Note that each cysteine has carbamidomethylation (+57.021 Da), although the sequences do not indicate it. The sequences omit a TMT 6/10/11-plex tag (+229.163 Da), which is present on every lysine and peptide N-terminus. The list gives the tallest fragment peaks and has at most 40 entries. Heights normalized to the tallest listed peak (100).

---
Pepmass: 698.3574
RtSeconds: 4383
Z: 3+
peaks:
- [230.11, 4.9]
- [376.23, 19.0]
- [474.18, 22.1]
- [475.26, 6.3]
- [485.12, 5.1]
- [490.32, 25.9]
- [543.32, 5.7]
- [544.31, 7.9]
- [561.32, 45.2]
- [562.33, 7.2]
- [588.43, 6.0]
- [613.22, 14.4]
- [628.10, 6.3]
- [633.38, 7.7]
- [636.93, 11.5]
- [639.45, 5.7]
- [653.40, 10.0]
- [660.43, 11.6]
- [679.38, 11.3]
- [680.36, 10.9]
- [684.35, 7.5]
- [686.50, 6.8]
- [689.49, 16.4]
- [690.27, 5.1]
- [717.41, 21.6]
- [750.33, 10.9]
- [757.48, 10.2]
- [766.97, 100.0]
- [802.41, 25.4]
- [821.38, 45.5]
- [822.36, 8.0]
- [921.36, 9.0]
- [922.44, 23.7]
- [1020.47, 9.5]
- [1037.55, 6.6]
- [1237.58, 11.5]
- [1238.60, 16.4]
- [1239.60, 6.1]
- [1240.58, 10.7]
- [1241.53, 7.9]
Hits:
- SQSSMAPEEEQVANK	confident, 99%
Error: -0.4 ppm
Matched intensity: 60%
Backbone bonds with an ion: 8 of 14
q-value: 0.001
Protein: SWI/SNF-related matrix-associated actin-dependent regulator of chromatin subfamily E member 1 (Smarce1, O54941)
Taxon: Mus musculus
Neutral mass: 2092.050 Da
Order taken from the database: S1-M5
Fragment matches: 766.97 b12²⁺ | 821.38 b6 | 561.32 y3 | 490.32 y2 | 802.41 b13²⁺ | 717.41 b11²⁺ | 376.23 y1 | 660.43 y4 | 636.93 y9²⁺ | 750.33 b5 | 653.40 b10²⁺ | 822.36 b6 iso1 | 544.31 y3-NH3 | 562.33 y3 iso1 | 588.43 y8²⁺ | 543.32 y3-H2O

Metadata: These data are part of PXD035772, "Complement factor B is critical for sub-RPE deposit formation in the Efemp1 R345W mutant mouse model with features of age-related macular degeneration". The sample analysed here came from Mus musculus. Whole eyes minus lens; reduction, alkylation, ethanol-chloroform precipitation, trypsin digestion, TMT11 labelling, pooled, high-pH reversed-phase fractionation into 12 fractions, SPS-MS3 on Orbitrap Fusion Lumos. The protein sample was treated with trypsin for digestion. Peptides were fragmented with CID and the spectra were recorded on Orbitrap Fusion Lumos. Low-resolution MS/MS; allow 0.5 m/z on fragment masses.